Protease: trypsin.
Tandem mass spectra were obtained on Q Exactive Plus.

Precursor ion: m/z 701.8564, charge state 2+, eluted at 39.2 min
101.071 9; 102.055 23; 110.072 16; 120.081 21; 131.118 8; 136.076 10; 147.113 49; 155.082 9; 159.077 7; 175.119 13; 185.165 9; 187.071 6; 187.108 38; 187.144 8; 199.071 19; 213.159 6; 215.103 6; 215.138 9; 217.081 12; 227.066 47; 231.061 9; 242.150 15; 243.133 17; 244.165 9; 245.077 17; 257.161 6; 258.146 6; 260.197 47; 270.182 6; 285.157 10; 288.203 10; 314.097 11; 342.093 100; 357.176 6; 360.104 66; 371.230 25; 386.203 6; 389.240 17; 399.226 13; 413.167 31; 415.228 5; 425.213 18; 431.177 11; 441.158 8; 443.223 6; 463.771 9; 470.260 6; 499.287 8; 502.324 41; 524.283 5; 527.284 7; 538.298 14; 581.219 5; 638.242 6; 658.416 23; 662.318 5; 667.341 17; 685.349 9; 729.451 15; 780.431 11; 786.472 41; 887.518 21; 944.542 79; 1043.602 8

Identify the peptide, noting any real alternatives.
EDDVGTGAGVLEIK
Assignment confidence: 0.99
Other possibilities: none found

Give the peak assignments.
[(102.055, "a1"), (147.113, "y1"), (159.077, "int(GT)"), (185.165, "int(VL-CO)"), (187.108, "int(DV-CO)"), (213.159, "int(VL)"), (215.103, "int(DV)"), (215.138, "int(LE-CO)"), (217.081, "a2"), (227.066, "b2-H2O"), (231.061, "int(DD)"), (243.133, "int(LE)"), (245.077, "b2"), (258.146, "int(VGT)"), (260.197, "y2"), (270.182, "int(GVL)"), (285.157, "int(GAGV)"), (342.093, "b3-H2O"), (360.104, "b3"), (371.230, "y3-H2O"), (389.240, "y3"), (399.226, "int(GVLE)"), (441.158, "b4-H2O"), (463.771, "y10-H2O^2+"), (502.324, "y4"), (658.416, "y6"), (729.451, "y7"), (786.472, "y8"), (887.518, "y9"), (944.542, "y10"), (1043.602, "y11")]

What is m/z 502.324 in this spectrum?
The ion at m/z 502.324 is y4, corresponding to the last 4 residues (LEIK), charge 1+.

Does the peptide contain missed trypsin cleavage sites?
No missed cleavages.

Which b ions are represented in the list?
b2 and b3.

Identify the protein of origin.
T-complex protein 1 subunit gamma (CCT3, A0A8C0T730), residues 340 to 353.